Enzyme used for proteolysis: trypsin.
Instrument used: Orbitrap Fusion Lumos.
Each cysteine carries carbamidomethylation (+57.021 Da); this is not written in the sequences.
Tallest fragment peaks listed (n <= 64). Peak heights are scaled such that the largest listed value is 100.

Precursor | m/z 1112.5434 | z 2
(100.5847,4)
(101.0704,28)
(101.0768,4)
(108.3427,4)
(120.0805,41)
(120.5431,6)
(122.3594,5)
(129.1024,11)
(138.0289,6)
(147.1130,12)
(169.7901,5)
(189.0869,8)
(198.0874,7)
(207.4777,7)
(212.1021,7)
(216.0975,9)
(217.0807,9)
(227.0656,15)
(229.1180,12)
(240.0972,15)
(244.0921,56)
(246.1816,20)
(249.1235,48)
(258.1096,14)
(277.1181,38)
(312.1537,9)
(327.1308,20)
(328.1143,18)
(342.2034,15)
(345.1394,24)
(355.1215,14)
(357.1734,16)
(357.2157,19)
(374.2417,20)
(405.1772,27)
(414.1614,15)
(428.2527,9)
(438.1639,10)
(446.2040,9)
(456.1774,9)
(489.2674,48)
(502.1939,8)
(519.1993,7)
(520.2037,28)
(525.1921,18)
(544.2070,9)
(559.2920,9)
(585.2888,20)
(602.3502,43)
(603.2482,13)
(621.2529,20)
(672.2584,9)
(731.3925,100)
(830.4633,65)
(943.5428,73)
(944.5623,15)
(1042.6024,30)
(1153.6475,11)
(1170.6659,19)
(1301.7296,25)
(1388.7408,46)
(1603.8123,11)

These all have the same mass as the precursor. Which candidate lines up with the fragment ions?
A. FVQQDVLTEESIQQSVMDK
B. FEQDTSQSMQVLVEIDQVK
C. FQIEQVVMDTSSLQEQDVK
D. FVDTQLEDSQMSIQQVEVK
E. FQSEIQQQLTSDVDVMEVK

Answer: B (FEQDTSQSMQVLVEIDQVK). Tally of matched b and y ions: 1 for A, 15 for B, 3 for C, 3 for D and 2 for E.

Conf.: 99%
Fragment ions:
* 147.1130 = y1 +K
* 246.1816 = y2 +V
* 374.2417 = y3 +Q
* 489.2674 = y4 +D
* 602.3502 = y5 +I
* 731.3925 = y6 +E
* 830.4633 = y7 +V
* 943.5428 = y8 +L
* 1042.6024 = y9 +V
* 1170.6659 = y10 +Q
* 1388.7408 = y12 +SM
* 277.1181 = b2 +FE
* 405.1772 = b3 +Q
* 520.2037 = b4 +D
* 621.2529 = b5 +T
* 129.1024 = y1-H2O
* 357.2157 = y3-NH3
* 1153.6475 = y10-NH3
* 502.1939 = b4-H2O
* 603.2482 = b5-H2O
* 249.1235 = a2
* 189.0869 = internal TS
* 198.0874 = internal SQ-H2O
* 216.0975 = internal SQ
* 217.0807 = internal DT
* 229.1180 = internal VE
* 240.0972 = internal EQ-H2O
* 244.0921 = internal QD
* 258.1096 = internal EQ
* 327.1308 = internal QDT-H2O
* 342.2034 = internal LVE
* 345.1394 = internal QDT
* 446.2040 = internal SMQV
* 101.0704 = Imm-Q
* 120.0805 = Imm-F